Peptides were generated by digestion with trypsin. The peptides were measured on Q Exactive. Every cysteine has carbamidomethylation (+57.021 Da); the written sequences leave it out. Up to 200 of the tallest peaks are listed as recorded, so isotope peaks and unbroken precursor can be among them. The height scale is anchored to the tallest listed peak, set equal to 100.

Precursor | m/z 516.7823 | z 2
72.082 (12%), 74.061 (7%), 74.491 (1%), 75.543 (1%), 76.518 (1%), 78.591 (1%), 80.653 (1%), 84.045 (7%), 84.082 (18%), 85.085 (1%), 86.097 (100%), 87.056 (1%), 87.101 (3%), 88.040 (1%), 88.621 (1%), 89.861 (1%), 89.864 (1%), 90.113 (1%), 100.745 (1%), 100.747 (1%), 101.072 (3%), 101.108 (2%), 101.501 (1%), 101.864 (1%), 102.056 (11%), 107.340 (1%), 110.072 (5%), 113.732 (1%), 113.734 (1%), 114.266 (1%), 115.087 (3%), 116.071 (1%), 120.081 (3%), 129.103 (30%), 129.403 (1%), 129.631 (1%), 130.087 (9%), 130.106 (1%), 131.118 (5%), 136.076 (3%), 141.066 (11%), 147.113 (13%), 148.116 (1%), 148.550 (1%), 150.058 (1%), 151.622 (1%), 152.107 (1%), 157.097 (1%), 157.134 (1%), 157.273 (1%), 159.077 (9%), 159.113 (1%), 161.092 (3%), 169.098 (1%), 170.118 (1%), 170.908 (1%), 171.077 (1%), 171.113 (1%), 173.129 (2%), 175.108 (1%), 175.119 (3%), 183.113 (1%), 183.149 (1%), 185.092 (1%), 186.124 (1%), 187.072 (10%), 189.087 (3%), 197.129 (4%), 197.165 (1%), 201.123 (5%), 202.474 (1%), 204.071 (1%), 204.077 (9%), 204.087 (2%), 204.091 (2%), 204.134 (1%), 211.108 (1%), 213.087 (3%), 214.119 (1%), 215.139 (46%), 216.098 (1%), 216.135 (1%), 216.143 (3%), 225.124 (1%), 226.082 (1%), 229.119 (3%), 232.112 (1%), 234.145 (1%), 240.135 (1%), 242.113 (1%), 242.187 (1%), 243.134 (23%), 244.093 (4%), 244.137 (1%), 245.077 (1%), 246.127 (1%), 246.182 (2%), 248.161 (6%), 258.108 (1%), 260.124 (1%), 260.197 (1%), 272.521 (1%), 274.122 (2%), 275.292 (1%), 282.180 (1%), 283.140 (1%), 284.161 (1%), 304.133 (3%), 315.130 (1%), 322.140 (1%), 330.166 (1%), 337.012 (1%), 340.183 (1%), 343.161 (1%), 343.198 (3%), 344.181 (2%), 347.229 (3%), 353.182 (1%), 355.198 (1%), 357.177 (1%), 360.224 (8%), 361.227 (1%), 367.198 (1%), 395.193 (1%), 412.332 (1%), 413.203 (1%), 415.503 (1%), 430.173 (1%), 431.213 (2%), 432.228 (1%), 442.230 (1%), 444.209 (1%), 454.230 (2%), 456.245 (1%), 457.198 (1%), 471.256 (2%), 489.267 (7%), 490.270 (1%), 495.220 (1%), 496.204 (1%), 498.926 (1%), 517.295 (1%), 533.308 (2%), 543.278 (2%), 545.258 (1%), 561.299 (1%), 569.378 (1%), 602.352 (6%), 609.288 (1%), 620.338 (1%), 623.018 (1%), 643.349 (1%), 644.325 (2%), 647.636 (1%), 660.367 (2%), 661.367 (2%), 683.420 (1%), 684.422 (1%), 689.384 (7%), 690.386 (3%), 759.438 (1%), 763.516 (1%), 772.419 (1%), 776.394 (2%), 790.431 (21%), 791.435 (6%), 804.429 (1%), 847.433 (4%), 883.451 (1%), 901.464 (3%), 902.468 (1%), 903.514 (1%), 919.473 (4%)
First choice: LETSIENVK
Reliability: near certain, 99%
Elemental formula: C44H77N11O17
Cleavages seen: 8 of 8
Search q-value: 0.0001
Residues the ladder does not order: none
Fragment annotation:
| m/z | ion |
|---|---|
| 72.082 | imm V |
| 74.061 | imm T |
| 84.045 | imm E-18 |
| 84.082 | imm K-17 |
| 85.085 | imm K-17 isotope |
| 86.097 | imm L/I |
| 87.056 | imm N |
| 87.101 | imm L/I isotope |
| 101.108 | imm K |
| 102.056 | imm E |
| 129.103 | y1-18 |
| 130.087 | y1-17 |
| 147.113 | y1 |
| 148.116 | y1 isotope |
| 161.092 | int(TS-28) |
| 171.077 | int(TS-18) |
| 173.129 | int(SI-28) |
| 183.113 | int(SI-18) |
| 186.124 | int(NV-28) |
| 189.087 | int(TS) |
| 201.123 | int(SI) |
| 214.119 | int(NV) |
| 215.139 | a2 |
| 216.098 | int(EN-28) |
| 216.143 | a2 isotope |
| 225.124 | b2-18 |
| 226.082 | int(EN-18) |
| 243.134 | b2 |
| 244.093 | int(EN) |
| 244.137 | b2 isotope |
| 246.182 | y2 |
| 330.166 | int(SIE) |
| 343.161 | int(ENV) |
| 343.198 | y3-17 |
| 344.181 | b3 |
| 357.177 | int(IEN) |
| 360.224 | y3 |
| 361.227 | y3 isotope |
| 413.203 | b4-18 |
| 431.213 | b4 |
| 444.209 | int(SIEN) |
| 456.245 | int(IENV) |
| 471.256 | y4-18 |
| 489.267 | y4 |
| 490.270 | y4 isotope |
| 602.352 | y5 |
| 689.384 | y6 |
| 690.386 | y6 isotope |
| 772.419 | y7-18 |
| 790.431 | y7 |
| 791.435 | y7 isotope |
| 901.464 | y8-18 |
| 902.468 | y8-18 isotope |
| 919.473 | y8 |